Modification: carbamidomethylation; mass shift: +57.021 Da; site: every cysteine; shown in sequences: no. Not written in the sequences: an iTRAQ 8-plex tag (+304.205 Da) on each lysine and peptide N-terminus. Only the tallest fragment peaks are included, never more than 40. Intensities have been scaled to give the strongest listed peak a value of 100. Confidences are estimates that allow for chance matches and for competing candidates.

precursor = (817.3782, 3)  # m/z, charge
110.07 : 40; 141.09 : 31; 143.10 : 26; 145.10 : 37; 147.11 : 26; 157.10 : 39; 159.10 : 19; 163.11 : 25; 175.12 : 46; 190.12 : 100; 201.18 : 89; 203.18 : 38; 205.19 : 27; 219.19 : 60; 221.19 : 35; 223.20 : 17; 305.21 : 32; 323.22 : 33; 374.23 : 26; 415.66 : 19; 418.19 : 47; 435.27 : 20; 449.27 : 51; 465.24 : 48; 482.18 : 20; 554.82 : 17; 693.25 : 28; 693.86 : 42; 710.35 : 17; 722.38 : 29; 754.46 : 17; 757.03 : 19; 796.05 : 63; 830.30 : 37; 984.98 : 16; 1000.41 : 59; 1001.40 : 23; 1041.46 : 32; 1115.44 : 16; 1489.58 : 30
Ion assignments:
110.07,Imm-H
175.12,y(1)
305.21,intact tag
418.19,y(3)-CH4SO
449.27,b(2) 2+
465.24,b(1)
482.18,y(3)
554.82,b(4) 2+
693.86,b(6) 2+
722.38,b(7) 2+
830.30,y(6)-CH4SO
984.98,b(11) 2+
1489.58,y(12)-CH4SO
Sequence: CKPNYDGIHCDM(ox)CR
How sure: almost certain
PTMs: oxidation on M12
Formula: C86[13C]14H160N30[15N]2O31S4
Monoisotopic mass: 2449.1221 Da
Explained intensity: 32%
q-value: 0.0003
Protein's organism: Penaeus vannamei
Precursor neutral mass: 2449.113 Da
Order not shown by the fragments: P3-N4, Y5-D6, I8-D11, M12-C13

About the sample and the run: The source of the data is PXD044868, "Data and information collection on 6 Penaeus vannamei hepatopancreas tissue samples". The sample was obtained from Penaeus vannamei. Conditions of this sample: material: hepatopancreas; treatment: white spot syndrome virus infection; time: 12 h post infection. Digestion was done with trypsin. Tandem mass spectra were obtained on Q Exactive HF.